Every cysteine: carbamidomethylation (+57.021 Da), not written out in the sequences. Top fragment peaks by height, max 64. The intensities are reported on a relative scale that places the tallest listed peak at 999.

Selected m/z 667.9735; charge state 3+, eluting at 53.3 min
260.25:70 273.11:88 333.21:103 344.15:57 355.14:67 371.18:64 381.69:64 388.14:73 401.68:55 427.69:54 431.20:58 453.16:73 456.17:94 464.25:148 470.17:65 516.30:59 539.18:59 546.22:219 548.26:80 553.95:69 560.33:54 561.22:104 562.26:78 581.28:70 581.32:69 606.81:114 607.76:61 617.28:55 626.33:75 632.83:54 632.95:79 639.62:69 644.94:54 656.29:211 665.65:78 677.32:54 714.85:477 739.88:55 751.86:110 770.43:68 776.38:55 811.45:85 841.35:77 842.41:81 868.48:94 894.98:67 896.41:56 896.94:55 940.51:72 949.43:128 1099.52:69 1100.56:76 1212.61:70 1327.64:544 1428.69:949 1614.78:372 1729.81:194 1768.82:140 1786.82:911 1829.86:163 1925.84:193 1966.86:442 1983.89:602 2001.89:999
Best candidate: SQGDWTDLCAGPHLMSVK
Est. probability: 99%
Modifications: only the fixed ones
Chemical formula: C85H132N24O28S2
Share of listed intensity explained: 45%
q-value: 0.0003
Peptide ends: one end was not made by the enzyme
Stretches of unproven order: S1-Q2, C9-A10, P12-L14, S16-K18
Fragment assignments: 273.11: b3+, 333.21: y3+, 388.14: b4+, 464.25: y4+, 606.81: y11++, 714.85: y13++, 811.45: y7+, 868.48: y8+, 949.43: y17-NH3++, 1099.52: y10+, 1212.61: y11+, 1327.64: y12+, 1428.69: y13+, 1614.78: y14+, 1729.81: y15+, 1768.82: y16-H2O+, 1786.82: y16+

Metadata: Enzyme: trypsin.